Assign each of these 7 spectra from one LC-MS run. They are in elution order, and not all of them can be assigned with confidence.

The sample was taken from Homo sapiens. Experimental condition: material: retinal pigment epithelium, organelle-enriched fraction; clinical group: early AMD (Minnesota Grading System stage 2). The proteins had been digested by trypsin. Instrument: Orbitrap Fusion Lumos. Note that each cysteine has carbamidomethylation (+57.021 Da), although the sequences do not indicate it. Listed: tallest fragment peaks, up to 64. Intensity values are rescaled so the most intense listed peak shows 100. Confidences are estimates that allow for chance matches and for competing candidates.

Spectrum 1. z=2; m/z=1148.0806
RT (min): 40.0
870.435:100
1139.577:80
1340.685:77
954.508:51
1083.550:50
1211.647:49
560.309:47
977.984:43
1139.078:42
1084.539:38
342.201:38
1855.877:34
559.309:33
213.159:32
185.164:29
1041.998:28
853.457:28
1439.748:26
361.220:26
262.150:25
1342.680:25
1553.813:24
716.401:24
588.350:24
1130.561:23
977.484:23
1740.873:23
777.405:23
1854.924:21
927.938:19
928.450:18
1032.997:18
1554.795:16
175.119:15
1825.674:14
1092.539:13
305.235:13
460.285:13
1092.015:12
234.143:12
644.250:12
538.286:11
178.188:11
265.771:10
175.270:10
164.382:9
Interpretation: LVEVN(deam)GENVEKETHQQVVSR [98%]
Precursor error: -1.6 ppm
Protein match: Na(+)/H(+) exchange regulatory cofactor NHE-RF1 (NHERF1, O14745)
Taxon: Homo sapiens
Measured neutral mass: 2294.147 Da
Ions assigned:
870.435:100 y15 2+
1139.577:80 precursor-NH3 2+
1340.685:77 y11
954.508:51 y8
1083.550:50 y9
1211.647:49 y10
560.309:47 ?
977.984:43 y17 2+ M+1
1139.078:42 precursor-H2O 2+
1084.539:38 ?
342.201:38 b3
1855.877:34 ?
559.309:33 ?
213.159:32 b2
185.164:29 a2
1041.998:28 y18 2+
853.457:28 y7
1439.748:26 y12
361.220:26 y3
262.150:25 y2
1342.680:25 ?
1553.813:24 y13
716.401:24 y6
588.350:24 y5
1130.561:23 ?
977.484:23 y17 2+
1740.873:23 ?
777.405:23 y13 2+
1854.924:21 ?
927.938:19 y16 2+
928.450:18 ?
1032.997:18 y18-H2O 2+
1554.795:16 ?
175.119:15 y1
1825.674:14 ?
1092.539:13 ?
305.235:13 ?
460.285:13 y4
1092.015:12 ?
234.143:12 ?
644.250:12 ?
538.286:11 b5-H2O
178.188:11 ?
265.771:10 ?
175.270:10 ?
164.382:9 ?

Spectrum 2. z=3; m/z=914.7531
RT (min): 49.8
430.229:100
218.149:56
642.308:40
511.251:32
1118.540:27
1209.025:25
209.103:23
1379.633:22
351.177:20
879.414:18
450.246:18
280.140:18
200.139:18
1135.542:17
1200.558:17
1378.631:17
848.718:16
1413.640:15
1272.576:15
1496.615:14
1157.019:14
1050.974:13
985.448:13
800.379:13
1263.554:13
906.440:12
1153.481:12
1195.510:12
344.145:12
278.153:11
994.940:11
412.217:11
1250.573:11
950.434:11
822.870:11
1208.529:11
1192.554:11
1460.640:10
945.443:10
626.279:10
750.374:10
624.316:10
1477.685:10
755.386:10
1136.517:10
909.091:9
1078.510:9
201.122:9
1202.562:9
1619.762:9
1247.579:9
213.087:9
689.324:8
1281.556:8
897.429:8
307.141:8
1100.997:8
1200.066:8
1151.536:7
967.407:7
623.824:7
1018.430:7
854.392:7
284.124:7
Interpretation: IDDPTDSKPED(-h2o)WDKPEHIPDPDAK [40%] / IDDPTD(-h2o)SKPEDWDKPEHIPDPDAK [25%] / IDDPTDS(-h2o)KPEDWDKPEHIPDPDAK [5%] / anything else [30%]
Measured neutral mass: 2741.237 Da
Ions assigned under the best match:
430.229:100 y4
218.149:56 y2
642.308:40 y6
511.251:32 y9 2+
1118.540:27 y10
1209.025:25 ?
209.103:23 ?
1379.633:22 ?
351.177:20 ?
879.414:18 ?
450.246:18 ?
280.140:18 ?
200.139:18 y2-H2O
1135.542:17 ?
1200.558:17 y21 2+ M+1
1378.631:17 ?
848.718:16 ?
1413.640:15 ?
1272.576:15 ?
1496.615:14 b13
1157.019:14 b20 2+
1050.974:13 b18 2+
985.448:13 ?
800.379:13 y21 3+
1263.554:13 ?
906.440:12 ?
1153.481:12 ?
1195.510:12 b11
344.145:12 b3
278.153:11 ?
994.940:11 ?
412.217:11 y4-H2O
1250.573:11 ?
950.434:11 ?
822.870:11 ?
1208.529:11 ?
1192.554:11 ?
1460.640:10 ?
945.443:10 ?
626.279:10 ?
750.374:10 ?
624.316:10 ?
1477.685:10 ?
755.386:10 y7
1136.517:10 ?
909.091:9 precursor-NH3 3+
1078.510:9 ?
201.122:9 a2
1202.562:9 ?
1619.762:9 ?
1247.579:9 ?
213.087:9 DP internal
689.324:8 PEHIPD internal
1281.556:8 ?
897.429:8 ?
307.141:8 ?
1100.997:8 y19 2+
1200.066:8 y21 2+
1151.536:7 y20 2+
967.407:7 ?
623.824:7 y11 2+
1018.430:7 ?
854.392:7 b8-H2O
284.124:7 PDA internal

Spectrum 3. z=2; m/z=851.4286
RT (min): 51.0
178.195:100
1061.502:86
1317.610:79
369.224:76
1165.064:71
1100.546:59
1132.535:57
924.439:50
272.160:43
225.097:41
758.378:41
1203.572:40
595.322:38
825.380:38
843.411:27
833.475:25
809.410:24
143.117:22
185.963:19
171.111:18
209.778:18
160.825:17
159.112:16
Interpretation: GITINAAHVEYS(fo)TAAR [60%] / GITINAAHVEYST(fo)AAR [25%] / anything else [15%]
Protein match: Elongation factor Tu, mitochondrial (TUFM, P49411)
Taxon: Homo sapiens
Measured neutral mass: 1700.843 Da
Ions assigned under the best match:
178.195:100 ?
1061.502:86 y9
1317.610:79 y12
369.224:76 ?
1165.064:71 ?
1100.546:59 ?
1132.535:57 y10
924.439:50 y8
272.160:43 b3
225.097:41 ?
758.378:41 ?
1203.572:40 y11
595.322:38 ?
825.380:38 y7
843.411:27 ?
833.475:25 ?
809.410:24 ?
143.117:22 a2
185.963:19 ?
171.111:18 b2
209.778:18 ?
160.825:17 ?
159.112:16 ?

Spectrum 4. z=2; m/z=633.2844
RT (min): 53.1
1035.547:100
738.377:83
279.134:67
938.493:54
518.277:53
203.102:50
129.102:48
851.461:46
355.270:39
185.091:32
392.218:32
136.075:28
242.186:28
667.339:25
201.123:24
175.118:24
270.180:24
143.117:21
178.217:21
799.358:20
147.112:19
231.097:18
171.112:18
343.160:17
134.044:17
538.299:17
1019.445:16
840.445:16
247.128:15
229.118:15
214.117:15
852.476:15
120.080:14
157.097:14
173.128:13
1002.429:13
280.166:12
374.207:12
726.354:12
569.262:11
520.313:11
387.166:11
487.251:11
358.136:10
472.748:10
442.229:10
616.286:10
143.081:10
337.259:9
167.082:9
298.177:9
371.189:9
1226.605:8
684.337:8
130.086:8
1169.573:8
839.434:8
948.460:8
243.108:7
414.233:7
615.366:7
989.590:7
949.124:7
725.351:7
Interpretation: AAAEVNQDYGLD [90%]
Precursor error: -2.3 ppm
Protein match: Fumarate hydratase, mitochondrial (FH, P07954)
Taxon: Homo sapiens
Measured neutral mass: 1264.554 Da
Peptide ends: one end was not made by the enzyme
Ions assigned:
1035.547:100 ?
738.377:83 ?
279.134:67 ?
938.493:54 ?
518.277:53 ?
203.102:50 ?
129.102:48 ?
851.461:46 ?
355.270:39 ?
185.091:32 ?
392.218:32 ?
136.075:28 imm(Y)
242.186:28 ?
667.339:25 ?
201.123:24 ?
175.118:24 ?
270.180:24 ?
143.117:21 ?
178.217:21 ?
799.358:20 b8
147.112:19 ?
231.097:18 ?
171.112:18 ?
343.160:17 b4
134.044:17 y1
538.299:17 ?
1019.445:16 b10
840.445:16 ?
247.128:15 y2
229.118:15 y2-H2O
214.117:15 b3
852.476:15 ?
120.080:14 ?
157.097:14 ?
173.128:13 ?
1002.429:13 ?
280.166:12 ?
374.207:12 ?
726.354:12 ?
569.262:11 ?
520.313:11 ?
387.166:11 ?
487.251:11 ?
358.136:10 ?
472.748:10 ?
442.229:10 b5
616.286:10 ?
143.081:10 b2
337.259:9 ?
167.082:9 ?
298.177:9 ?
371.189:9 ?
1226.605:8 ?
684.337:8 b7
130.086:8 ?
1169.573:8 ?
839.434:8 ?
948.460:8 ?
243.108:7 ?
414.233:7 a5
615.366:7 ?
989.590:7 ?
949.124:7 ?
725.351:7 ?

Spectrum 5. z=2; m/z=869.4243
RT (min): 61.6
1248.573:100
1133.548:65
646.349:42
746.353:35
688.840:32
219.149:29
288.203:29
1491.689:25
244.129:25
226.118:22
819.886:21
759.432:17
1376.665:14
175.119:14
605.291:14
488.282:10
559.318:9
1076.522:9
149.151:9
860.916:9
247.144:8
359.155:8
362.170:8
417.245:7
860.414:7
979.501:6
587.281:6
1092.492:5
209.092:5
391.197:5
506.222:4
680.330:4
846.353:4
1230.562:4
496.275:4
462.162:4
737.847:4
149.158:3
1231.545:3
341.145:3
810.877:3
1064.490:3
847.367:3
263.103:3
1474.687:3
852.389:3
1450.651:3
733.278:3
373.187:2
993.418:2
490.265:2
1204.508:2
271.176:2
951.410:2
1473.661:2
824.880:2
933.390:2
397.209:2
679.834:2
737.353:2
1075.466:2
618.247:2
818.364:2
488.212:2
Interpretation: VFDKDGN(-nh3)GYISAAELR [75%] / anything else [25%]
Measured neutral mass: 1736.834 Da
Ions assigned:
1248.573:100 y12
1133.548:65 y11
646.349:42 y6
746.353:35 y14 2+
688.840:32 y13 2+
219.149:29 a2
288.203:29 y2
1491.689:25 y14
244.129:25 DK internal
226.118:22 ?
819.886:21 y15 2+
759.432:17 y7
1376.665:14 y13
175.119:14 y1
605.291:14 b5
488.282:10 y4
559.318:9 y5
1076.522:9 y10
149.151:9 ?
860.916:9 precursor-NH3 2+
247.144:8 b2
359.155:8 DKD internal
362.170:8 b3
417.245:7 y3
860.414:7 precursor-H2O 2+
979.501:6 y9
587.281:6 b5-H2O
1092.492:5 b10
209.092:5 ?
391.197:5 FDK internal
506.222:4 FDKD internal
680.330:4 y13-NH3 2+
846.353:4 ?
1230.562:4 y12-H2O
496.275:4 ?
462.162:4 ?
737.847:4 y14-NH3 2+
149.158:3 ?
1231.545:3 y12-NH3
341.145:3 ?
810.877:3 y15-H2O 2+
1064.490:3 ?
847.367:3 ?
263.103:3 FD internal
1474.687:3 y14-NH3
852.389:3 ?
1450.651:3 b14
733.278:3 ?
373.187:2 ?
993.418:2 ?
490.265:2 b4
1204.508:2 ?
271.176:2 y2-NH3
951.410:2 ?
1473.661:2 y14-H2O
824.880:2 ?
933.390:2 ?
397.209:2 ?
679.834:2 y13-H2O 2+
737.353:2 y14-H2O 2+
1075.466:2 b10-NH3
618.247:2 ?
818.364:2 ?
488.212:2 ?

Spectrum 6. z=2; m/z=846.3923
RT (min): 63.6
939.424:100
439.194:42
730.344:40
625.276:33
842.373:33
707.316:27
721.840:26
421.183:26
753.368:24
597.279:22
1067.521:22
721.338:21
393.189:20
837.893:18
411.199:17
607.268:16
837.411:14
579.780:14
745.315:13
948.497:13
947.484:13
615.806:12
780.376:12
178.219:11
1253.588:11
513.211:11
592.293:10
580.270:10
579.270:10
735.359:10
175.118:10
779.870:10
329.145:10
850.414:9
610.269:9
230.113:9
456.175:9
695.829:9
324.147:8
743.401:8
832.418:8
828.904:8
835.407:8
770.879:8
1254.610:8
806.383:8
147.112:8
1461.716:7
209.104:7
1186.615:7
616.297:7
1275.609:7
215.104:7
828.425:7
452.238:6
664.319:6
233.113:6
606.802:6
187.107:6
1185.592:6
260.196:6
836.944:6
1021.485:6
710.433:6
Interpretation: ETAHWKPPPWNDVD [99%]
Precursor error: -2.3 ppm
Protein match: NADH dehydrogenase [ubiquinone] iron-sulfur protein 2, mitochondrial (NDUFS2, O75306)
Taxon: Homo sapiens
Measured neutral mass: 1690.770 Da
Peptide ends: one end was not made by the enzyme
Ions assigned:
939.424:100 y8
439.194:42 b4
730.344:40 b12 2+
625.276:33 b5
842.373:33 y7
707.316:27 PPPWND internal
721.840:26 b12-NH3 2+
421.183:26 b4-H2O
753.368:24 b6
597.279:22 a5
1067.521:22 y9
721.338:21 b12-H2O 2+
393.189:20 ?
837.893:18 precursor-NH3 2+
411.199:17 a4
607.268:16 b5-H2O
837.411:14 ?
579.780:14 ?
745.315:13 y6
948.497:13 ?
947.484:13 b8
615.806:12 b10 2+
780.376:12 b13 2+ M+1
178.219:11 ?
1253.588:11 y10
513.211:11 PWND internal
592.293:10 ?
580.270:10 ?
579.270:10 ?
735.359:10 b6-H2O
175.118:10 ?
779.870:10 b13 2+
329.145:10 NDV internal
850.414:9 b7
610.269:9 ?
230.113:9 ?
456.175:9 ?
695.829:9 y11 2+
324.147:8 HW internal
743.401:8 ?
832.418:8 b7-H2O
828.904:8 ?
835.407:8 ?
770.879:8 b13-H2O 2+
1254.610:8 ?
806.383:8 ?
147.112:8 ?
1461.716:7 y12
209.104:7 AH internal
1186.615:7 ?
616.297:7 ?
1275.609:7 ?
215.104:7 y2-H2O
828.425:7 ?
452.238:6 HWK internal
664.319:6 b11-NH3 2+
233.113:6 y2
606.802:6 b10-H2O 2+
187.107:6 ?
1185.592:6 ?
260.196:6 ?
836.944:6 ?
1021.485:6 ?
710.433:6 ?

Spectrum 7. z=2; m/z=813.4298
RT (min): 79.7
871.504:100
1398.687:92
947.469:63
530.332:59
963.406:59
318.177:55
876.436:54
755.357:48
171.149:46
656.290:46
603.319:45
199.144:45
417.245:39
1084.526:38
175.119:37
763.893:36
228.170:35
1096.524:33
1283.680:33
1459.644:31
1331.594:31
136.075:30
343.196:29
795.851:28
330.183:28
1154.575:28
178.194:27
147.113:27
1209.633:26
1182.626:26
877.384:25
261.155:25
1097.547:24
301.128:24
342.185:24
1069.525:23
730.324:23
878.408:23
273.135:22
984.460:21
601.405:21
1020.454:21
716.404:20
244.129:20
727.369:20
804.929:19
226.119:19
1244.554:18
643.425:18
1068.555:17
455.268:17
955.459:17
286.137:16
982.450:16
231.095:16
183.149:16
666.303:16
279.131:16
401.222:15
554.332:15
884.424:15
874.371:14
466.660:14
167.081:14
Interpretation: VKDTD(-h2o)DVPMILVGNK [45%] / VKDTDD(-h2o)VPMILVGNK [40%] / anything else [15%]
Measured neutral mass: 1624.845 Da
Ions assigned under the best match:
871.504:100 y8
1398.687:92 y13
947.469:63 ?
530.332:59 y5
963.406:59 ?
318.177:55 y3
876.436:54 ?
755.357:48 b7
171.149:46 ?
656.290:46 b6
603.319:45 ?
199.144:45 ?
417.245:39 y4
1084.526:38 ?
175.119:37 ?
763.893:36 y14 2+
228.170:35 b2
1096.524:33 b10
1283.680:33 y12
1459.644:31 ?
1331.594:31 ?
136.075:30 ?
343.196:29 b3
795.851:28 ?
330.183:28 ?
1154.575:28 ?
178.194:27 ?
147.113:27 y1
1209.633:26 b11
1182.626:26 y11
877.384:25 ?
261.155:25 y2
1097.547:24 ?
301.128:24 ?
342.185:24 PMI internal
1069.525:23 ?
730.324:23 ?
878.408:23 ?
273.135:22 ?
984.460:21 ?
601.405:21 ?
1020.454:21 ?
716.404:20 ?
244.129:20 y2-NH3
727.369:20 ?
804.929:19 precursor-NH3 2+
226.119:19 ?
1244.554:18 ?
643.425:18 y6
1068.555:17 y10-NH3
455.268:17 PMIL internal
955.459:17 ?
286.137:16 ?
982.450:16 ?
231.095:16 ?
183.149:16 ?
666.303:16 ?
279.131:16 ?
401.222:15 ?
554.332:15 ?
884.424:15 ?
874.371:14 ?
466.660:14 ?
167.081:14 ?